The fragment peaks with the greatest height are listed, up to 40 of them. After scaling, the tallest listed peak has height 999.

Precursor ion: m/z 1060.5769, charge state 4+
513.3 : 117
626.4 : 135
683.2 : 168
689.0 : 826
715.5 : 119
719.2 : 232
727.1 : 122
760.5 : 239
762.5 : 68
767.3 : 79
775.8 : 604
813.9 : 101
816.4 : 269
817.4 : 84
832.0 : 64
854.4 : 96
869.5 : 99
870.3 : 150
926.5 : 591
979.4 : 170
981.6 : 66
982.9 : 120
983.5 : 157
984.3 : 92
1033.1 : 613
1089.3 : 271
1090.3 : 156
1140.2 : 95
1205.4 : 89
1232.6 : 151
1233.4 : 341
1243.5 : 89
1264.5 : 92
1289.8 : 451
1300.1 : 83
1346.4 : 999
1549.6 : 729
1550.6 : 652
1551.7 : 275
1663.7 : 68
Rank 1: (+229.16)-IAVIGPNGAGK(+229.16)STLINVLTGELLPTSGEVYTHENC(+57.02)R
Estimated confidence: near certain, 99%
Also possible: none
Modified residues: a TMT 6/10/11-plex tag on the N-terminus, a TMT 6/10/11-plex tag on K11 and carbamidomethylation on C35; Formula: C180[13C]8H310N48[15N]2O58S; Calculated mass: 4238.2775 Da; Precursor mass error: +0.2 ppm; Measured neutral mass: 4238.278 Da; Order not shown by the fragments: I1-V3, G5-K11, S12-L14, G20-E21, P24-S26, G27-V29, T31-R36
Ions assigned:
513.3 b3
626.4 b4
719.2 b11^2
775.8 y13^2
816.4 y6
817.4 y6 13C
832.0 y14^2
869.5 b14^2
926.5 b15^2
979.4 y7
981.6 y17^2
983.5 b16^2
1033.1 b17^2
1089.3 b18^2
1140.2 b19^2
1205.4 y32^3
1232.6 b21^2
1264.5 y10
1549.6 y13
1550.6 y13 13C

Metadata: The sample was taken from Saccharomyces cerevisiae. Experimental condition: run type: fraction series; method: TMT 2-plex, multinotch SPS-MS3, Orbitrap Fusion; fraction: super-fraction 8. Expect fragment mass errors of up to 0.5 m/z.